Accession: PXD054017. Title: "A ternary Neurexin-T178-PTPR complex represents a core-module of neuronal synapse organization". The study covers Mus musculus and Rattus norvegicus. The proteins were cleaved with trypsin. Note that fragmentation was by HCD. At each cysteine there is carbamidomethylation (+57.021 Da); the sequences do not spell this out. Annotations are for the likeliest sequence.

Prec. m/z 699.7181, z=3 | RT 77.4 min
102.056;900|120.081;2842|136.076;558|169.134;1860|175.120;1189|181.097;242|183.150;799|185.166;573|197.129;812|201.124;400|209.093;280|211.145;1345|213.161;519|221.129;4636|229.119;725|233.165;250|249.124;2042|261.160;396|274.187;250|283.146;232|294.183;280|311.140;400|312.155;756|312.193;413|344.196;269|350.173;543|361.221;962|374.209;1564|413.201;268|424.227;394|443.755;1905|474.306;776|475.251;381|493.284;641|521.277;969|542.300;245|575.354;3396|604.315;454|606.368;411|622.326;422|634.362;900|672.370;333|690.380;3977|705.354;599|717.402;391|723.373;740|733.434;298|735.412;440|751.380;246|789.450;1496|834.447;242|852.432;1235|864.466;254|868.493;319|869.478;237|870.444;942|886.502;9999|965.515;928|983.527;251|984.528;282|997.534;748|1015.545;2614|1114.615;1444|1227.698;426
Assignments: 102.06 [immonium E]; 120.08 [immonium F]; 136.08 [immonium Y]; 169.13 [PV-CO internal]; 175.12 [y1]; 183.15 [PL-CO internal]; 185.17 [LV-CO internal]; 197.13 [PV internal]; 201.12 [LS internal]; 211.15 [PL internal]; 213.16 [LV internal]; 221.13 [a2]; 229.12 [VE internal]; 233.17 [FL-CO internal]; 249.12 [b2]; 261.16 [FL internal]; 274.19 [y2]; 283.15 [YF-CO internal]; 294.18 [TPL-H2O internal]; 311.14 [YF internal]; 312.16 [PVD internal]; 312.19 [TPL internal]; 344.20 [y3-NH3]; 350.17 [b3]; 361.22 [y3]; 374.21 [PLY internal]; 413.20 [PVDT internal]; 424.23 [LYF internal]; 443.76 [y8²⁺]; 474.31 [y4]; 521.28 [PLYF internal]; 542.30 [b5-H2O]; 575.35 [y5]; 634.36 [PLYFL internal]; 672.37 [y6-H2O]; 690.38 [y6]; 723.37 [b6]; 733.43 [PLYFLV internal]; 789.45 [y7]; 852.43 [b7-H2O]; 868.49 [y8-H2O]; 869.48 [y8-NH3]; 870.44 [b7]; 886.50 [y8]; 965.52 [b8-H2O]; 983.53 [b8]; 984.53 [b8 iso1]; 997.53 [y9-H2O]; 1015.55 [y9]; 1114.62 [y10]; 1227.70 [y11]
Candidates: {"TFTPLYFLVEPVDTLSVR": "99%"}
Molecular formula: C100H153N21O28
Calculated monoisotopic mass: 2096.1194 Da
Precursor mass error: +6.2 ppm
Matched intensity: 92%
Bonds covered: 14 of 17
Precursor neutral mass: 2096.132 Da